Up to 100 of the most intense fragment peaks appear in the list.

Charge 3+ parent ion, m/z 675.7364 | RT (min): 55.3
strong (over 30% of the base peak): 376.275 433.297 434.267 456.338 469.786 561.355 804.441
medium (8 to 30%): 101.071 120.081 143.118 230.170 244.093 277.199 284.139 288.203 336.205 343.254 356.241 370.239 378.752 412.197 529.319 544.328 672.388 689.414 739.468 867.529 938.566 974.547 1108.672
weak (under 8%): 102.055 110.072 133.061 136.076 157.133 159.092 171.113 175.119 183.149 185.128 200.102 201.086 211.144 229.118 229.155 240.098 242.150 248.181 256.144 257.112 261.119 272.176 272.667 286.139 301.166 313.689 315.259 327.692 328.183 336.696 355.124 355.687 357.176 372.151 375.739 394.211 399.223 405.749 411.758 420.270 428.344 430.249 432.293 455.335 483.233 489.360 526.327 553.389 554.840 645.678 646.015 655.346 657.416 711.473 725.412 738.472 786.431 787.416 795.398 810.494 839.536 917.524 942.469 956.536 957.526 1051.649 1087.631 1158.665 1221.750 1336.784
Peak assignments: 376.275 y1 +K[TMT6plex], 433.297 y2 +G, 561.355 y3 +Q, 689.414 y4 +Q, 804.441 y5 +D, 917.524 y6 +I, 974.547 y7 +G, 1087.631 y8 +L, 1158.665 y9 +A, 343.254 b1 +[TMT6plex]-L, 456.338 b2 +I, 553.389 b3 +P, 739.468 b4 +W, 867.529 b5 +Q, 938.566 b6 +A, 1051.649 b7 +L, 1108.672 b8 +G, 1221.750 b9 +I, 1336.784 b10 +D, 272.667 y3-NH3^2, 672.388 y4-NH3, 336.696 y4-NH3^2, 786.431 y5-H2O, 787.416 y5-NH3, 394.211 y5-NH3^2, 956.536 y7-H2O, 957.526 y7-NH3, 315.259 a1, 428.344 a2, 711.473 a4, 839.536 a5, 143.118 internal-LG-CO, 157.133 internal-AL-CO, 171.113 internal-LG, 183.149 internal-IP-CO, 185.128 internal-AL, 200.102 internal-QA, 211.144 internal-IP, 229.118 internal-ID, 242.150 internal-ALG, 244.093 internal-DQ, 256.144 internal-PW-CO, 284.139 internal-PW, 286.139 internal-GID, 357.176 internal-IDQ, 372.151 internal-DQQ, 399.223 internal-LGID, 412.197 internal-PWQ, 483.233 internal-PWQA, 101.071 imm(Q), 159.092 imm(W), 230.170 whole tag
Match: [TMT6plex]-LIPWQALGIDQQGK[TMT6plex]
Estimated probability: 99%
Modified residues: a TMT 6/10/11-plex tag on the N-terminus and a TMT 6/10/11-plex tag on K14
Formula: C88[13C]8H155N21[15N]2O24
Calculated monoisotopic mass: 2024.1824 Da
Precursor error: +2.4 ppm
Bonds covered: 13 of 13
Specificity: one end was not made by the enzyme

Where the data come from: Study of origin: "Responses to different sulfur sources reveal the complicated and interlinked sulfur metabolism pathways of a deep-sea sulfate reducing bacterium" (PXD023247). Sample: Oceanidesulfovibrio marinus. Sample conditions: run type: fraction series; strain: CS1; material: cells. Digest: trypsin. Instrument = Q Exactive Plus; fragmentation = HCD.